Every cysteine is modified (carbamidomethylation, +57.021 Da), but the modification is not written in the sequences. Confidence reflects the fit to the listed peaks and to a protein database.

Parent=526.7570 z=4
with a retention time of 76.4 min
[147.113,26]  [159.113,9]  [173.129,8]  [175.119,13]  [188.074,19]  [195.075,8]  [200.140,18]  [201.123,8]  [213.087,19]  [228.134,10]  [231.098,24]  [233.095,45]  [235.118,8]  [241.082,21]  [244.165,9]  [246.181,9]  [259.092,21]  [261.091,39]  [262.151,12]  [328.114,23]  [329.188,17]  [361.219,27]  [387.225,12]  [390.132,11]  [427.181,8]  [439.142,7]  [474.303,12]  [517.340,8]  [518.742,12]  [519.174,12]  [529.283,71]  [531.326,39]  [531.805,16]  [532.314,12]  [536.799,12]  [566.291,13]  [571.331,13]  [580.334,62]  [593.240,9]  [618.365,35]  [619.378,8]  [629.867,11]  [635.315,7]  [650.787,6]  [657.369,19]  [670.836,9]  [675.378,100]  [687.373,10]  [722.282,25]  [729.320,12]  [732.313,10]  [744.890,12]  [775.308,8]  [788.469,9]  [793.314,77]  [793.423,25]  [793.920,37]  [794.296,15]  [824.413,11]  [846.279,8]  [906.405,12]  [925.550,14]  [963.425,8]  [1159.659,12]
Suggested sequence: MEEEPDDVPHGHITSLAVK
Assignment confidence: 99%
Chemical formula: C90H142N24O32S; Calculated monoisotopic mass: 2102.9943 Da; Matched intensity: 40%; Cleavages seen: 13 of 18; Protein match: N-alpha-acetyltransferase 11 (NAA11, Q9BSU3); Residues: 60-78; Taxon: Homo sapiens
Peak annotations:
[147.113,26][y1]  [159.113,9][y3^2+]  [173.129,8][unknown]  [175.119,13][unknown]  [188.074,19][unknown]  [195.075,8][unknown]  [200.140,18][unknown]  [201.123,8][unknown]  [213.087,19][unknown]  [228.134,10][unknown]  [231.098,24][unknown]  [233.095,45][a2]  [235.118,8][unknown]  [241.082,21][unknown]  [244.165,9][unknown]  [246.181,9][y2]  [259.092,21][unknown]  [261.091,39][b2]  [262.151,12][unknown]  [328.114,23][PDD internal]  [329.188,17][unknown]  [361.219,27][unknown]  [387.225,12][y11^3+]  [390.132,11][b3]  [427.181,8][PDDV internal]  [439.142,7][unknown]  [474.303,12][unknown]  [517.340,8][y5]  [518.742,12][unknown]  [519.174,12][b4]  [529.283,71][y15^3+]  [531.326,39][unknown]  [531.805,16][y10^2+]  [532.314,12][unknown]  [536.799,12][unknown]  [566.291,13][unknown]  [571.331,13][y11-H2O^2+]  [580.334,62][y11^2+]  [593.240,9][unknown]  [618.365,35][unknown]  [619.378,8][unknown]  [629.867,11][y12^2+]  [635.315,7][unknown]  [650.787,6][unknown]  [657.369,19][unknown]  [670.836,9][unknown]  [675.378,100][unknown]  [687.373,10][y13^2+]  [722.282,25][unknown]  [729.320,12][unknown]  [732.313,10][unknown]  [744.890,12][y14^2+]  [775.308,8][unknown]  [788.469,9][unknown]  [793.314,77][unknown]  [793.423,25][y15^2+]  [793.920,37][y15^2+ 13C]  [794.296,15][unknown]  [824.413,11][unknown]  [846.279,8][b7]  [906.405,12][unknown]  [925.550,14][y9]  [963.425,8][unknown]  [1159.659,12][y11]

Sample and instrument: Biological source: Homo sapiens. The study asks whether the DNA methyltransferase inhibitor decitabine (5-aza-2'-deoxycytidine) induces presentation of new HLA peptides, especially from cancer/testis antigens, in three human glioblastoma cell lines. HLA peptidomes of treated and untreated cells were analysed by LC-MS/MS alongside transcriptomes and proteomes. Sample details: material: glioblastoma cell line cells. The experiment used HCD for fragmentation.